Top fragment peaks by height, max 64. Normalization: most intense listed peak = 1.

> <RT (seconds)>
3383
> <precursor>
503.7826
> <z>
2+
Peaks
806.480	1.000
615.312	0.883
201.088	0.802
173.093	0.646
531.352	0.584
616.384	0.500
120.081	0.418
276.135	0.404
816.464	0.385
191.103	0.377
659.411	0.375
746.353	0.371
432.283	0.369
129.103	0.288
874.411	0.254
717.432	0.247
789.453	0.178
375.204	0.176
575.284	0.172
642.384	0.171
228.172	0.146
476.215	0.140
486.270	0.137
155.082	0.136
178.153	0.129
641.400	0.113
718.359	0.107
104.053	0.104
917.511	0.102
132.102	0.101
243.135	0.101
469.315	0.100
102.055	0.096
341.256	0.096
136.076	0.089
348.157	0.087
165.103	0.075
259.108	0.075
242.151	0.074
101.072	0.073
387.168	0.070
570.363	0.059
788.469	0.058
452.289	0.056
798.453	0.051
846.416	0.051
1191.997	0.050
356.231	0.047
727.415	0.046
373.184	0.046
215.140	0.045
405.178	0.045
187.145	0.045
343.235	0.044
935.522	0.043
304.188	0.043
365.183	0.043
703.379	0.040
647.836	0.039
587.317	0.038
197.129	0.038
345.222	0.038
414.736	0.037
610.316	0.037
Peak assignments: 191.103 [y2 +TA], 304.188 [y3 +I], 432.283 [y4 +K], 531.352 [y5 +V], 659.411 [y6 +Q], 806.480 [y7 +F], 935.522 [y8 +E], 201.088 [b2 +AE], 348.157 [b3 +F], 476.215 [b4 +Q], 575.284 [b5 +V], 703.379 [b6 +K], 816.464 [b7 +I], 917.511 [b8 +T], 641.400 [y6-H2O], 642.384 [y6-NH3], 788.469 [y7-H2O], 789.453 [y7-NH3], 798.453 [b7-H2O], 173.093 [a2], 187.145 [internal IT-CO], 197.129 [internal IT-H2O], 215.140 [internal IT], 228.172 [internal VK], 276.135 [internal FQ], 341.256 [internal VKI], 343.235 [internal KIT], 356.231 [internal QVK], 375.204 [internal FQV], 387.168 [internal EFQ-H2O], 405.178 [internal EFQ], 469.315 [internal QVKI], 101.072 [immonium Q], 102.055 [immonium E], 120.081 [immonium F]
Leading candidate: AEFQVKITA [very strong, 99%]
Molecular formula: C46H75N11O14
Precursor error: +1.1 ppm
Bond coverage: 8 of 8
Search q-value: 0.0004
Source protein: Activating transcription factor 7-interacting protein 1 (ATF7IP, Q6VMQ6)
Position in protein: 579-587
Order taken from the database: none

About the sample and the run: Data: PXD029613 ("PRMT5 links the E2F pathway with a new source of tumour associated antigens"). Biological source: Homo sapiens. Experimental condition: strain: HCT116; material: colon cancer cells. Digestion protocol: none (no protease). Acquisition was done on Orbitrap Fusion Lumos.